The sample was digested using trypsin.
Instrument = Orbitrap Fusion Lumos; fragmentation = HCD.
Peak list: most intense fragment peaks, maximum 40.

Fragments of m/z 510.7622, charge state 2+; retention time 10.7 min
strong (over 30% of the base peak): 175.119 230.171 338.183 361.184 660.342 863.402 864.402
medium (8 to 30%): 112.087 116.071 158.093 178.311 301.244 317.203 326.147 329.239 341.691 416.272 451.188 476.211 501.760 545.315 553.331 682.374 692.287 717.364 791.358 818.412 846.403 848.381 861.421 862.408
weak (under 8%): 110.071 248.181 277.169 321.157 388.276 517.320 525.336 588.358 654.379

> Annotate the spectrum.
175.119 → y1 +R
361.184 → y3 +GE
476.211 → y4 +D
692.287 → y6 +SE
329.239 → b1 +[TMT6plex]-V
416.272 → b2 +S
545.315 → b3 +E
660.342 → b4 +D
717.364 → b5 +G
846.403 → b6 +E
158.093 → y1-NH3
301.244 → a1
388.276 → a2
517.320 → a3
818.412 → a6
501.760 → p-H2O²⁺
112.087 → immonium R-NH3
230.171 → cleaved tag

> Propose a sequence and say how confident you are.
[TMT6plex]-VSEDGER 0.99